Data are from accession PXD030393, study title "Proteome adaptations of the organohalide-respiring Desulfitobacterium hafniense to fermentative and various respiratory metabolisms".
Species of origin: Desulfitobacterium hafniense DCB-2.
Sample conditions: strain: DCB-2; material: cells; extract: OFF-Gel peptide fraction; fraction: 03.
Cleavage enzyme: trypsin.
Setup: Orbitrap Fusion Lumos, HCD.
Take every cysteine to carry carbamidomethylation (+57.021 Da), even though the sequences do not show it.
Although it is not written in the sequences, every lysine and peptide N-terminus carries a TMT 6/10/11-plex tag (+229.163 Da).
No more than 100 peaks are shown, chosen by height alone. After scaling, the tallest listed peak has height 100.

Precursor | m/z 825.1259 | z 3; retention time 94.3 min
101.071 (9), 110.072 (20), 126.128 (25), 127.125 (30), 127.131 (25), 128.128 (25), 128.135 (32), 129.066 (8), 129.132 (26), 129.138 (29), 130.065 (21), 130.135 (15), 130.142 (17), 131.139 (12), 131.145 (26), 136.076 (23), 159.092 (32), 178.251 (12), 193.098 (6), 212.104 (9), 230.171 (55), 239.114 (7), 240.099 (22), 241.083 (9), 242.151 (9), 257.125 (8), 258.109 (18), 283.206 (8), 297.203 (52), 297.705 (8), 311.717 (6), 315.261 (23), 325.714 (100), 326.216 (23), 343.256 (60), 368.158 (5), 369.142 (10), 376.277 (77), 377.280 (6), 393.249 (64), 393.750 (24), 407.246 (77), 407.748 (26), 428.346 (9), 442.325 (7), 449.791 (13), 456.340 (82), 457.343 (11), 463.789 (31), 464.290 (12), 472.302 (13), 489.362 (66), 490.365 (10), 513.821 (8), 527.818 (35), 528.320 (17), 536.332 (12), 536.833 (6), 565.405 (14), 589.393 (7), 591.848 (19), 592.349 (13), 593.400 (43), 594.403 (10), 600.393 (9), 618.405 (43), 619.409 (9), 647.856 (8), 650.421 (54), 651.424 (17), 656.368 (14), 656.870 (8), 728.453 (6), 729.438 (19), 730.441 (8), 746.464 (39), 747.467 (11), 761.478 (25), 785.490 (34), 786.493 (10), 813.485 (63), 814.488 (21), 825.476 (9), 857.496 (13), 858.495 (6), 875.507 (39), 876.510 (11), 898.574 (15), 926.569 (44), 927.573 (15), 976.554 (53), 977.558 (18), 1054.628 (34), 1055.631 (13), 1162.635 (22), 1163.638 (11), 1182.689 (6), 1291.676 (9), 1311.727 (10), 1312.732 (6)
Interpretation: IIHGYLQQEWTEQELK
Match probability: 0.99
Lower-ranked matches: none close
PTMs: only the fixed ones
Backbone bonds with an ion: 15 of 15
Source protein: Precorrin-8X methylmutase CbiC/CobH (Dhaf_1303, B8G241)
Protein positions: 18-33
Order not shown by the fragments: none
Assigned peaks: y1 376.277, y2 489.362, y3 618.405, y4 746.464, y5 875.507, y6 976.554, y7 1162.635, y8 1291.676, b1 343.256, b2 456.340, b3 593.400, b3++ 297.203, b4 650.421, b4++ 325.714, b5 813.485, b5++ 407.246, b6 926.569, b6++ 463.789, b7 1054.628, b7++ 527.818, b8 1182.689, b8++ 591.848, b9 1311.727, b9++ 656.368, y3-H2O 600.393, y4-H2O 728.453, y4-NH3 729.438, y5-H2O 857.496, b9-NH3++ 647.856, a1 315.261, a2 428.346, a3 565.405, a5 785.490, a6 898.574, internal-QE-H2O 240.099, internal-LQ 242.151, internal-QQ 257.125, internal-QE 258.109, Imm-Q 101.071, Imm-H 110.072, Imm-Y 136.076, Imm-W 159.092, intact tag 230.171, reporter ion 126.128, reporter ion 127.125, reporter ion 127.131, reporter ion 128.128, reporter ion 128.135, reporter ion 129.132, reporter ion 129.138, reporter ion 130.135, reporter ion 130.142, reporter ion 131.139, reporter ion 131.145, b3++ 13C 297.705, b4++ 13C 326.216, y1 13C 377.280, b5++ 13C 407.748, b2 13C 457.343, b6++ 13C 464.290, y2 13C 490.365, b7++ 13C 528.320, b8++ 13C 592.349, b3 13C 594.403, y3 13C 619.409, b4 13C 651.424, b9++ 13C 656.870, y4-NH3 13C 730.441, y4 13C 747.467, a5 13C 786.493, b5 13C 814.488, y5-H2O 13C 858.495, y5 13C 876.510, b6 13C 927.573, y6 13C 977.558, b7 13C 1055.631, y7 13C 1163.638, b9 13C 1312.732